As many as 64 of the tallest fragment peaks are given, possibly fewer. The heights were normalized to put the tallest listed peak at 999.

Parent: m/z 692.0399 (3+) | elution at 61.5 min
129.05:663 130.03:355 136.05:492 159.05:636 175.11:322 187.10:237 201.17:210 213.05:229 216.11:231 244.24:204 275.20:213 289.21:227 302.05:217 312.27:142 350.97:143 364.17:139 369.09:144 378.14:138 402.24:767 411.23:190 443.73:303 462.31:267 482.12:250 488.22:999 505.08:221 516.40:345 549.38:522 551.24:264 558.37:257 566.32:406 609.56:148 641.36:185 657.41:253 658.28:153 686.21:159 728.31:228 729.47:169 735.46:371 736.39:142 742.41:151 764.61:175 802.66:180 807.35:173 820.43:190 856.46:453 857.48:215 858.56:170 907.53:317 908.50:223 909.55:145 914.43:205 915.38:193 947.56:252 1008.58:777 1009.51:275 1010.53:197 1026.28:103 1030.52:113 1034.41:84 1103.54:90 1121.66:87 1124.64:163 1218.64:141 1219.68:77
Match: NTDIKGLNPLTSYVFHVR
Confidence: 99%
PTMs: none
Mass error: -1.4 ppm
Protein match: Ephrin type-A receptor 4 (Epha4, Q03137)
Location: 497-514
Measured neutral mass: 2073.098 Da
Peaks accounted for: 136.05 -> Y immonium | 175.11 -> y1 | 216.11 -> b2 | 411.23 -> y3 | 558.37 -> y4 | 657.41 -> y5 | 686.21 -> precursor-H2O^3 | 742.41 -> b7 | 820.43 -> y6 | 856.46 -> b8 | 857.48 -> b8 iso1 | 907.53 -> y7 | 908.50 -> y7 iso1 | 1008.58 -> y8 | 1009.51 -> y8 iso1 | 1121.66 -> y9 | 1218.64 -> y10 | 1219.68 -> y10 iso1

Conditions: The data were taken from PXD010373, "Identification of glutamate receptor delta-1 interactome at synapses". The sample was taken from Mus musculus. Recorded for this sample: strain: Swiss; material: brain synaptic membrane fraction; time: postnatal day 15; extract: immunoprecipitation, on-bead tryptic digest. Peptides were produced with trypsin as the protease. Acquisition details: instrument Orbitrap Fusion Lumos, fragmentation HCD. Low-resolution MS/MS; allow 0.5 m/z on fragment masses.